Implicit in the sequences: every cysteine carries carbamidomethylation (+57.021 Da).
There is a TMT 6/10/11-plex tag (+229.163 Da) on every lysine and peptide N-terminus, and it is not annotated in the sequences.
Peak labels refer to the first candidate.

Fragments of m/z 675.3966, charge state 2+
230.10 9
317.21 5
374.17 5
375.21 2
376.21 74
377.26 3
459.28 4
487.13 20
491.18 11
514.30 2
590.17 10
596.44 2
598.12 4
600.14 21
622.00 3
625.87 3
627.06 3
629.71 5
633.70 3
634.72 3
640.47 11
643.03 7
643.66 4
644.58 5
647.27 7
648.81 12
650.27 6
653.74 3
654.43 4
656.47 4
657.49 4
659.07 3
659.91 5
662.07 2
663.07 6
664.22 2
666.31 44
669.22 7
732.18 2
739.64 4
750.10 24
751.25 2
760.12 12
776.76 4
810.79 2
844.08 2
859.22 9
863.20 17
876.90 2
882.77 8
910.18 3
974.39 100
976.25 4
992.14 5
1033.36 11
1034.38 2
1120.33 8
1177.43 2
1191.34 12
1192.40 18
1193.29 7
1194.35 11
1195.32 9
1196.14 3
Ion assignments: 374.17 (b2), 376.21 (y1), 377.26 (y1+i), 459.28 (a3), 487.13 (b3), 491.18 (y2), 590.17 (y3), 600.14 (b4), 666.31 (prec-H2O²⁺), 750.10 (y4), 751.25 (y4+i), 760.12 (b5), 859.22 (b6), 863.20 (y5), 974.39 (b7), 976.25 (y6), 1033.36 (y7), 1034.38 (y7+i)
Candidate peptides:
#1 SGLLCVDK (prob. 0.99)
Elemental formula: C53[13C]8H106N12[15N]2O17S
Matched intensity: 61%
Backbone bonds with an ion: 7 of 7
Organism: Mus musculus

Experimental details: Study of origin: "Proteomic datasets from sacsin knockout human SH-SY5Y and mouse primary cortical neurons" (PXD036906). This one is from Mus musculus. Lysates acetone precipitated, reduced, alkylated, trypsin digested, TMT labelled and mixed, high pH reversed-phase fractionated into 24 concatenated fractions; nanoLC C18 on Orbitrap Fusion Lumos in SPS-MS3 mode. Enzyme used for proteolysis: trypsin. Frag. method: CID. Expect fragment mass errors of up to 0.5 m/z.